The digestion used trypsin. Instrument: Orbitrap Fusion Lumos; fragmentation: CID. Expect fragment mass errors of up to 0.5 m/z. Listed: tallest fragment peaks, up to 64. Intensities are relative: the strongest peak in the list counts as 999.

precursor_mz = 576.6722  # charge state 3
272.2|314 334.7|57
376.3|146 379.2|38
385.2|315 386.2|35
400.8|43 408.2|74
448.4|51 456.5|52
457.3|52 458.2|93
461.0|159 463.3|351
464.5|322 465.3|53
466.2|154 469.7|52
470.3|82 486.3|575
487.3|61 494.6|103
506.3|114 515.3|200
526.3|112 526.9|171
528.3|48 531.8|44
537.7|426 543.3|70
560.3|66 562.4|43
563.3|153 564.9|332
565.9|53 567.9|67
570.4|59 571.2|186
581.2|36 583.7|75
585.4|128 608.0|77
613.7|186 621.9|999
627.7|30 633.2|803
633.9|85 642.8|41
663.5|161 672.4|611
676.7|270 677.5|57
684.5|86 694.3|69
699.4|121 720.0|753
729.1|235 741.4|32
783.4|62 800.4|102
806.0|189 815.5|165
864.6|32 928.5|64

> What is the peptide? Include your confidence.
[+229.1629]-NNLPFLTNVTLPR
Confidence in the match: 99%

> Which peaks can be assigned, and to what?
y2 272.2, y3 385.2, y4 486.3, y5 585.4, y6 699.4, y7 800.4, y7^2 400.8, y8^2 457.3, b2 458.2, b5 815.5, b6 928.5, b7^2 515.3, b9^2 621.9, b10^2 672.4, b11^2 729.1, y7-17 783.4, b7-18^2 506.3, b8-18^2 563.3, b10-18^2 663.5, b11-18^2 720.0, a3 543.3, y3+i 386.2, y4+i 487.3

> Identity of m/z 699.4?
m/z: 699.4 | Ion: y6 | Description: the last 6 residues (NVTLPR), charge 1+

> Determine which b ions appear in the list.
b2, b5, b6, b7, b9, b10 and b11.